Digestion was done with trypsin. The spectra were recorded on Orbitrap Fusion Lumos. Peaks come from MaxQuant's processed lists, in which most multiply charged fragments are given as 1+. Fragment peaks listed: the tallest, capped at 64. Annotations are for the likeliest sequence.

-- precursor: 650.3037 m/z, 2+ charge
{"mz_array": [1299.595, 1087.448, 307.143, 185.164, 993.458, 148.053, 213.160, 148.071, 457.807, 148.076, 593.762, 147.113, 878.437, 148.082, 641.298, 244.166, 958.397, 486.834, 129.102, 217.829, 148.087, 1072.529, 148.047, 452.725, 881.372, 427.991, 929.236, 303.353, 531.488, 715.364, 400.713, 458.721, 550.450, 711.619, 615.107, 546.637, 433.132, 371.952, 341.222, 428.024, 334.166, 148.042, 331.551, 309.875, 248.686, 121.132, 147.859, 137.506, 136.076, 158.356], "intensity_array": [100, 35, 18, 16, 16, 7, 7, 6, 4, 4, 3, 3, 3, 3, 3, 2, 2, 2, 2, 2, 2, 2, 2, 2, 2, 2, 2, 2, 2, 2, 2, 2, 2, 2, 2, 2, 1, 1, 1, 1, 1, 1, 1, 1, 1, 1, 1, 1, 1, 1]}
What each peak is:
  147.11 y1
  307.14 y2
  958.40 y8
  1087.45 y9
  593.76 y10++
  213.16 b2
  878.44 b8
  993.46 b9
  129.10 y1-H2O
  185.16 a2
  641.30 precursor-H2O++
  1299.60 precursor
Plausible peptides:
1. LVEGDHNIDC[Carbamidomethyl]K: 0.99
Modified residues: carbamidomethylation on C10 | Molecular formula: C53H86N16O20S | Mass error: +0.3 ppm | Intensity explained: 73% | Observed mass: 1298.593 Da | Order not shown by the fragments: G4-I8